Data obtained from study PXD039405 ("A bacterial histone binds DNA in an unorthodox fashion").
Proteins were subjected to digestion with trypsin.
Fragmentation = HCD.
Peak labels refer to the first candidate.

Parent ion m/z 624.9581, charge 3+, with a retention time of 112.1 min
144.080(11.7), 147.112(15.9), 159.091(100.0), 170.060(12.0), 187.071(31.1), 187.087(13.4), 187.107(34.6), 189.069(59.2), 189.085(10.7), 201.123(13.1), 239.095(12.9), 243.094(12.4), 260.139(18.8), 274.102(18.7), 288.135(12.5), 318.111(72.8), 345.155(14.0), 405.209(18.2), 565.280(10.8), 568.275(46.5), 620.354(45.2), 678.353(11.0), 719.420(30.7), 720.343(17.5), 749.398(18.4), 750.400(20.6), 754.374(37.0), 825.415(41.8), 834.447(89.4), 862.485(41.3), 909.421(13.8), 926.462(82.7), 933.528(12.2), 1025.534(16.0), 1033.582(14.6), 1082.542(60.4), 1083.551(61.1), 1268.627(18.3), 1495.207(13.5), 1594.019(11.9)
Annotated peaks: y1 147.112, y4 405.209, y5 568.275, y6 754.374, y7 825.415, y8 926.462, y9 1025.534, y10 1082.542, y11 1268.627, b2 189.069, b3 318.111, y2-NH3 187.107, y8-NH3 909.421, internal-GE 187.071, internal-VT 201.123, internal-WT-CO 260.139, internal-WT 288.135, internal-TWG 345.155, immonium W 159.091, y10 isotope 1083.551
Likeliest peptide: MGEWTWGVTAK(+58.01)YSNGK, leaning, 75%